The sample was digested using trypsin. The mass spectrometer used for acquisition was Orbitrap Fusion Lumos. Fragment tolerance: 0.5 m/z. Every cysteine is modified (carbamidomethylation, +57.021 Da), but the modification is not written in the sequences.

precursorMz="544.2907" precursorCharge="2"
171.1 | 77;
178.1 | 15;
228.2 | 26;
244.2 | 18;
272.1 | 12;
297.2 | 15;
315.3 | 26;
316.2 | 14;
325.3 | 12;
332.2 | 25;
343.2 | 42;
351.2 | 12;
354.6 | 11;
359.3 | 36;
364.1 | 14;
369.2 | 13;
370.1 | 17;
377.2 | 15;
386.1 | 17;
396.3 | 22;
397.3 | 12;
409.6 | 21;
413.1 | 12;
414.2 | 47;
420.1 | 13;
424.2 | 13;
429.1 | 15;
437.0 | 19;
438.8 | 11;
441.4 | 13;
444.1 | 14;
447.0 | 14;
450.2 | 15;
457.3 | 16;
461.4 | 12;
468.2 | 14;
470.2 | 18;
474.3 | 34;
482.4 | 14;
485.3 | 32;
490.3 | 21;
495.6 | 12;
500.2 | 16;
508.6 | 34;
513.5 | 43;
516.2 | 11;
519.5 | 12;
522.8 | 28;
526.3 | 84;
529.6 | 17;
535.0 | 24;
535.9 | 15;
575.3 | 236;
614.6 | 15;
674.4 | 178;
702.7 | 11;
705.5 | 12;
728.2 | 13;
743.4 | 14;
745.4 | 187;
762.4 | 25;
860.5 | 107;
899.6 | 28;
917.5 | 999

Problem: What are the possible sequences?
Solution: AVGDAVTDLAR (prob. 99%)

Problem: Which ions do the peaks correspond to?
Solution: b2 = 171.1, a4 = 315.3, b4 = 343.2, y3 = 359.3, b5-H2O = 396.3, b5 = 414.2, y4 = 474.3, a6 = 485.3, b6 = 513.5, y5 = 575.3, y6 = 674.4, y7 = 745.4, y8 = 860.5, y9-H2O = 899.6, y9 = 917.5

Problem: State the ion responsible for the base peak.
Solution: The peak at m/z 917.5 is assigned to y9, which represents the last 9 residues (GDAVTDLAR), charge 1+.

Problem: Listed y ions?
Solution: y3, y4, y5, y6, y7, y8 and y9.

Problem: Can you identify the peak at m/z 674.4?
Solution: m/z 674.4 is identified as y6, representing the last 6 residues (VTDLAR), charge 1+.

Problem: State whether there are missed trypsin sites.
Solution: Zero missed sites.